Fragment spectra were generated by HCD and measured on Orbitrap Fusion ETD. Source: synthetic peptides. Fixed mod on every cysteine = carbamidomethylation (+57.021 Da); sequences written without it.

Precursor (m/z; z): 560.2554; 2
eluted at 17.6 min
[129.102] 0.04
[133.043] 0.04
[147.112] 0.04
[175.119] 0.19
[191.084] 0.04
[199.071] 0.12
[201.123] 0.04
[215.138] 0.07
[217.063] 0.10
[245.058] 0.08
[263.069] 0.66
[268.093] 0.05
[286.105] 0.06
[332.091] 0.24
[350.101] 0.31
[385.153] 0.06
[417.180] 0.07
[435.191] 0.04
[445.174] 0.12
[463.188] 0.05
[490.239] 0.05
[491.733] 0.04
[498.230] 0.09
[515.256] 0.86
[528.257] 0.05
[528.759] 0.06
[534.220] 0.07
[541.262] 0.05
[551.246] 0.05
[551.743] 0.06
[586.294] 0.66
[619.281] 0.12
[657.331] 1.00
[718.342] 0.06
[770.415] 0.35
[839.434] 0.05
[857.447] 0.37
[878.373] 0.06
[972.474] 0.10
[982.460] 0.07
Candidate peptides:
1) M[Oxidation]DSLAAPQDR [0.90]
Modifications: oxidation on M1 | Calculated mass: 1118.5026 Da | Intensity explained: 86% | Backbone bonds with an ion: 7 of 9 | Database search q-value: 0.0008 | Precursor neutral mass: 1118.496 Da | Stretches of unproven order: P7-D9
Peak identities: y1 at 175.119, b2-CH4SO at 199.071, int(SL) at 201.123, b2-H2O at 245.058, b2 at 263.069, b3-CH4SO at 286.105, b3-H2O at 332.091, b3 at 350.101, a4 at 435.191, b4-H2O at 445.174, b4 at 463.188, y4-NH3 at 498.230, y4 at 515.256, precursor-CH4SO^2 at 528.257, precursor-CH4SO^2+i at 528.759, b5 at 534.220, b6-CH4SO at 541.262, precursor-NH3^2 at 551.743, y5 at 586.294, y6 at 657.331, y7 at 770.415, y8-H2O at 839.434, y8 at 857.447, y9 at 972.474